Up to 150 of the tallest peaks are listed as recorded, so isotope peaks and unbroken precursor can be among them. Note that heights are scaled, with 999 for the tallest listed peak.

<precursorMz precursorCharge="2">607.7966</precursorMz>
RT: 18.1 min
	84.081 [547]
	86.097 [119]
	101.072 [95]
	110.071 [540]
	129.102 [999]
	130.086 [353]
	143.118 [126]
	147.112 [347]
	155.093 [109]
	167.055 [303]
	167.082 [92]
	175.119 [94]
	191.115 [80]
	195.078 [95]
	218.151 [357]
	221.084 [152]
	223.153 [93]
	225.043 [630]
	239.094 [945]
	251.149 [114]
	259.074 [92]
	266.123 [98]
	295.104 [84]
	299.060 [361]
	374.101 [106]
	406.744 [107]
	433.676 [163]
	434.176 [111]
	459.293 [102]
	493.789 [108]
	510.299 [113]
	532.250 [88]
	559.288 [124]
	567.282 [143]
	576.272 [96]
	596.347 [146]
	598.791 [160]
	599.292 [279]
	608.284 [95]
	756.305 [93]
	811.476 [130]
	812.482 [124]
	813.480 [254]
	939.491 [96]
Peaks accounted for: [(147.112, "y1"), (218.151, "y2"), (459.293, "y4"), (596.347, "y5"), (939.491, "y8"), (756.305, "b6"), (129.102, "y1-H2O"), (130.086, "y1-NH3"), (259.074, "b2-NH3"), (374.101, "b3-NH3"), (433.676, "b7-H2O^2"), (101.072, "a1"), (598.791, "precursor-H2O^2"), (599.292, "precursor-NH3^2"), (84.081, "imm. K-NH3"), (86.097, "imm. L/I"), (110.071, "imm. H"), (434.176, "b7-H2O^2 13C")]
Best match: QM(+15.99)DVEHQIAK (prob. 99%)
Molecular formula: C50H83N15O18S
Calculated monoisotopic mass: 1213.5761 Da
Explained intensity: 50%
From protein: T-complex protein 1 subunit epsilon (DPMN_078867, A0A9D3YRZ6)
Residues: 80-89

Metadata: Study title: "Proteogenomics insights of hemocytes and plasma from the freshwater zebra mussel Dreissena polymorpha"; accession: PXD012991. Biological source: Dreissena polymorpha. Protease used: trypsin. The mass spectrometer was Q Exactive.